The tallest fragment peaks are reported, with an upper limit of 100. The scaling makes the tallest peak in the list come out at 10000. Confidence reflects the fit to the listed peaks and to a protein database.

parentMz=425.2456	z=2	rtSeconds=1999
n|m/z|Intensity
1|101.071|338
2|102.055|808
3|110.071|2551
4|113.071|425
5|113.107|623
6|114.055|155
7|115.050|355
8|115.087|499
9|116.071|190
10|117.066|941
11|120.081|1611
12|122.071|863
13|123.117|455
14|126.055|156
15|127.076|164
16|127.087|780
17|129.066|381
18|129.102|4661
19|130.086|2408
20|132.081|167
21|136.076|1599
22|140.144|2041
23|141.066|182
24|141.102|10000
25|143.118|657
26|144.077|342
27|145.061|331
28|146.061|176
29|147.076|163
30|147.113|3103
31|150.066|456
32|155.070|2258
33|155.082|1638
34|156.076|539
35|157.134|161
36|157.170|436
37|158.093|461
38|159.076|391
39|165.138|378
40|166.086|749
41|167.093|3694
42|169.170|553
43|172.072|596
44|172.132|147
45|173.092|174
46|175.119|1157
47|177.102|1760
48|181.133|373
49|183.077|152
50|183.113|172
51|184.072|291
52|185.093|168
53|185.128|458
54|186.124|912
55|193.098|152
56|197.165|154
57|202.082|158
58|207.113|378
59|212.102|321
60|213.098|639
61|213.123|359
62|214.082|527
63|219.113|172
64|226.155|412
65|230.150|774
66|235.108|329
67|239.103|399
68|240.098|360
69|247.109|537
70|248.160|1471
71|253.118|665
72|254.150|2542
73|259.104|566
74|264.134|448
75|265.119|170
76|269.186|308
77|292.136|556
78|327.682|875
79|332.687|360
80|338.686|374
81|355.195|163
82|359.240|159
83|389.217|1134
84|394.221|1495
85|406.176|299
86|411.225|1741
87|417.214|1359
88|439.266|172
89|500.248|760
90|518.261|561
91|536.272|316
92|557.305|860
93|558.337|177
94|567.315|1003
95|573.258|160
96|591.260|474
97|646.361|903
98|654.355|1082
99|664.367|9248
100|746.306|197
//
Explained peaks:
y1 +K	147.113
y2 +T	248.160
y3 +Y	411.225
y5 +GV	567.315
y6 +P	664.367
y6 2+	332.687
b2 +GK	186.124
b5 +PGV	439.266
y1-H2O	129.102
y1-NH3	130.086
y2-H2O	230.150
y6-H2O	646.361
int. PGV	254.150
int. PGVY	417.214
int. PGVYT	518.261
imm Y	136.076
Candidate: GKPGVYTK (prob. 0.45); or (cam)-KPGVYTK (prob. 0.15)
Measured neutral mass: 848.477 Da

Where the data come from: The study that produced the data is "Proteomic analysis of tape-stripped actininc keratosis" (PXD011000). The sample was obtained from Homo sapiens. The study evaluates tape stripping of the stratum corneum as a non-invasive way to profile the skin proteome in actinic keratosis. Tape strips from lesional and normal skin of five patients were analysed by label-free LC-MS/MS, each in two technical replicate injections. Sample details: material: skin stratum corneum (tape strip); clinical group: actinic keratosis lesion. The protease here was trypsin. Fragmentation by HCD; spectra measured on Q Exactive.